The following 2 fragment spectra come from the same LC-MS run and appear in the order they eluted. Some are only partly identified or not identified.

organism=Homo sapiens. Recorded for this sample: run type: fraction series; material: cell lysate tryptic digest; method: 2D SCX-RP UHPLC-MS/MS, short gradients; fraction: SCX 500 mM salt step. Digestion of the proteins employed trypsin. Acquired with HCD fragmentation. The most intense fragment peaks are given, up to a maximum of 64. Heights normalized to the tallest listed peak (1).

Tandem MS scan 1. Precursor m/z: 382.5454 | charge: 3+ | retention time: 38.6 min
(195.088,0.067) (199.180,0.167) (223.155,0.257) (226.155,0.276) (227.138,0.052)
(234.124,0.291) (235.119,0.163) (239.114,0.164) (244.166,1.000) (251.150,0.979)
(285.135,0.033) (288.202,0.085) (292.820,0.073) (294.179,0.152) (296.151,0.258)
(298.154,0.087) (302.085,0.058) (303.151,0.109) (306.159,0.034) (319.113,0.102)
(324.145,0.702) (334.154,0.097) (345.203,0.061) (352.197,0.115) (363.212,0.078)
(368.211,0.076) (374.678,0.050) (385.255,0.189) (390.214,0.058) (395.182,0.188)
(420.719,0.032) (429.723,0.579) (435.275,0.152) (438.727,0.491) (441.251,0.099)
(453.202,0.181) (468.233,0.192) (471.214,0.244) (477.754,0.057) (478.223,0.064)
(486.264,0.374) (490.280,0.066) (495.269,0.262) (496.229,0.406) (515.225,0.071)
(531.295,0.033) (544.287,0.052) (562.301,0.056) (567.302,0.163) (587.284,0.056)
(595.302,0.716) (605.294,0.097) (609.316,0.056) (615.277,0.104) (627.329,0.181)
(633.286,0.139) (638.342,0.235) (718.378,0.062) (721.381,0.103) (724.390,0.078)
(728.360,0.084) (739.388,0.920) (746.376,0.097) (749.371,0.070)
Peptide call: [+43.0058]-ILHTAWHPK
Match probability: 99%
Annotated peaks: 226.16 y2-H2O | 227.14 y2-NH3 | 244.17 y2 | 292.82 y7+++ | 352.20 internal-LHT | 363.21 y3-H2O | 395.18 internal-AWH | 429.72 y7-H2O++ | 438.73 y7++ | 486.26 y8-H2O++ | 490.28 b4-H2O | 495.27 y8++ | 496.23 internal-HTAW | 567.30 y4 | 638.34 y5 | 721.38 y6-H2O | 739.39 y6

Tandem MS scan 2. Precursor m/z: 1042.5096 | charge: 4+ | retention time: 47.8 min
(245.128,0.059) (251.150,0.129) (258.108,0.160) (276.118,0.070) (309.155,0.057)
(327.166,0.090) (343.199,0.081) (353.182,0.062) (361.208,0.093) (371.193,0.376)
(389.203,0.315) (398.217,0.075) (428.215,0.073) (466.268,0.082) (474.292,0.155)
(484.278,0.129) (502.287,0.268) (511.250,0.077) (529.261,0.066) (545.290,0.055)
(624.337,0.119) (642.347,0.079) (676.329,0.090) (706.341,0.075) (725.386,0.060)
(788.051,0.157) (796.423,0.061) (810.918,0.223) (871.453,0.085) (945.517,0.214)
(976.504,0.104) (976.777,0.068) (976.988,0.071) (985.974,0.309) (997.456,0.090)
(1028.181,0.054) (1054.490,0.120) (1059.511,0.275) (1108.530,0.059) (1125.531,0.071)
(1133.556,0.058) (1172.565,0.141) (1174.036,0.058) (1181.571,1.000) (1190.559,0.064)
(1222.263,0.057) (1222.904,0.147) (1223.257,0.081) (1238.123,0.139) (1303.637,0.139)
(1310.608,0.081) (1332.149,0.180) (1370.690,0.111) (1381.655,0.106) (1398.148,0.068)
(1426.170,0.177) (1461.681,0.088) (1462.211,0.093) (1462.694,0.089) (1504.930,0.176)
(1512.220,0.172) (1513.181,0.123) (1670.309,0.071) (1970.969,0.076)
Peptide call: TSSLIPTQ[+0.9840]TTITAGMGMLPFFPNQHIAGQAGPGHSNTQEK
Match probability: 55%
Competing matches: TSSLIPTQTTITAGMGMLPFFPNQHIAGQAGPGHSNTQEK with an M+1 precursor (prob. 35%)
Annotated peaks (first sequence): 245.13 internal-PF | 251.15 internal-HI | 258.11 b3-H2O | 276.12 b3 | 343.20 internal-ITAG | 361.21 a4 | 371.19 b4-H2O | 389.20 b4 | 474.29 a5 | 484.28 b5-H2O | 502.29 b5 | 706.34 y6 | 788.05 y22+++ | 985.97 y19++ | 997.46 y9 | 1054.49 y10 | 1059.51 y20++ | 1125.53 y11 | 1172.57 y22-H2O++ | 1181.57 y22++ | 1238.12 y23++ | 1303.64 y24++ | 1310.61 y13 | 1332.15 y25++ | 1381.66 y14 | 1426.17 y27++ | 1461.68 y28++ | 1512.22 y29++ | 1970.97 y19